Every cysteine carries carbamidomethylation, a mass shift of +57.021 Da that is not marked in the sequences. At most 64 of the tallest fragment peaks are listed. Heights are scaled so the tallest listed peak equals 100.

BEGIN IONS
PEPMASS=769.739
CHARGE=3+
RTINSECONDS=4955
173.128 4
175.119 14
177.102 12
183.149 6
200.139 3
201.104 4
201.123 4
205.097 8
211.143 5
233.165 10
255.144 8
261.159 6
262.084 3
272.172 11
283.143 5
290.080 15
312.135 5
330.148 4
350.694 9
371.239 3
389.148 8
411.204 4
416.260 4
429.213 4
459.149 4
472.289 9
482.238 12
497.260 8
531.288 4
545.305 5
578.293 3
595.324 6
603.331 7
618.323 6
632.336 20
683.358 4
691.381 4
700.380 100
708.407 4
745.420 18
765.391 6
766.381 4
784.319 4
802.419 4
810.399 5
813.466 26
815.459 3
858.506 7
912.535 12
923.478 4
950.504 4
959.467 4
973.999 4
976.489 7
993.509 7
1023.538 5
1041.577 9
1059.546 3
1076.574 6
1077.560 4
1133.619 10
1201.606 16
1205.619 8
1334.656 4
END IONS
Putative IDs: {"FYK[Carbamyl]LLNNGLCEVIPMTVPR": 0.70, "[Carbamyl]-FYKLLNNGLCEVIPMTVPR": 0.15}
The site of the modification is ambiguous.
Source protein: Coronin (DPMN_178952, A0A9D4EDQ1)
Organism: Dreissena polymorpha
Precursor neutral mass: 2306.195 Da
Annotation, taking the likeliest candidate: int(TV-CO) = 173.128, y1 = 175.119, int(IP-CO) = 183.149, int(TV) = 201.123, int(IP) = 211.143, y2-NH3 = 255.144, int(CE-CO) = 262.084, y2 = 272.172, a2 = 283.143, int(CE) = 290.080, int(PMT-H2O) = 312.135, int(PMT) = 330.148, y6++ = 350.694, y3 = 371.239, int(CEV) = 389.148, int(PMTV) = 429.213, y4 = 472.289, b3 = 482.238, b8++ = 497.260, b4-NH3 = 578.293, b4 = 595.324, y5 = 603.331, y6-NH3 = 683.358, b5-NH3 = 691.381, y6 = 700.380, b5 = 708.407, y7 = 813.466, y8 = 912.535, b8-NH3 = 976.489, b8 = 993.509, y9 = 1041.577, y10 = 1201.606

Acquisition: The sample material stems from Dreissena polymorpha. Enzyme used for proteolysis: trypsin. Instrument used: Q Exactive.